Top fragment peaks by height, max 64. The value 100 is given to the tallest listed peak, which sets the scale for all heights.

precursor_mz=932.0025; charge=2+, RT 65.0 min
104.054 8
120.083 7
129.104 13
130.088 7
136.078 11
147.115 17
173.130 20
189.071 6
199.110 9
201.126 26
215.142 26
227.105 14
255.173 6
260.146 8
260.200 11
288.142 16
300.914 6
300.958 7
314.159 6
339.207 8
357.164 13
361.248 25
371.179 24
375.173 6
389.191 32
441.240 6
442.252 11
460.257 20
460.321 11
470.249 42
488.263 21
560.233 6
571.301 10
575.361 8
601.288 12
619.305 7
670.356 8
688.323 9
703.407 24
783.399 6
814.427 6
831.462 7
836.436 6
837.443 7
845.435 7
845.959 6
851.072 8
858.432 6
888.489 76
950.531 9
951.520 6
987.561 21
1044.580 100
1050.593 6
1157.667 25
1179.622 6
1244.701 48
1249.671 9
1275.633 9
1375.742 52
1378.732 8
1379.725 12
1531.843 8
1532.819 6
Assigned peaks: 147.115 = y1, 260.200 = y2, 361.248 = y3, 460.321 = y4, 703.407 = y7, 831.462 = y8, 888.489 = y9, 987.561 = y10, 1044.580 = y11, 1157.667 = y12, 1244.701 = y13, 1375.742 = y14, 1531.843 = y16, 201.126 = b2, 389.191 = b4, 488.263 = b5, 619.305 = b6, 129.104 = y1-H2O, 130.088 = y1-NH3, 314.159 = b3-H2O, 371.179 = b4-H2O, 470.249 = b5-H2O, 601.288 = b6-H2O, 688.323 = b7-H2O, 858.432 = b9-H2O, 173.130 = a2, 189.071 = MG internal, 215.142 = TI internal, 288.142 = MGV internal, 375.173 = GVMS internal, 104.054 = imm. M
Proposed sequence: SIMGVMSLGVGQGADVTIK [99%]
PTMs: none | Elemental formula: C79H139N21O26S2 | Mass error: +14.1 ppm | Bond coverage: 15 of 18 | Order taken from the database: S1-I2, G13-D15

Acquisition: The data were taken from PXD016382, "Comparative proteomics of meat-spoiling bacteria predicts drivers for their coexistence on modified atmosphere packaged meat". Sample details: material: bacterial cells; medium: meat simulation medium; time: exponential growth phase. Proteins were proteolysed with trypsin. Fragmentation was carried out by HCD, with Q Exactive HF-X as the instrument.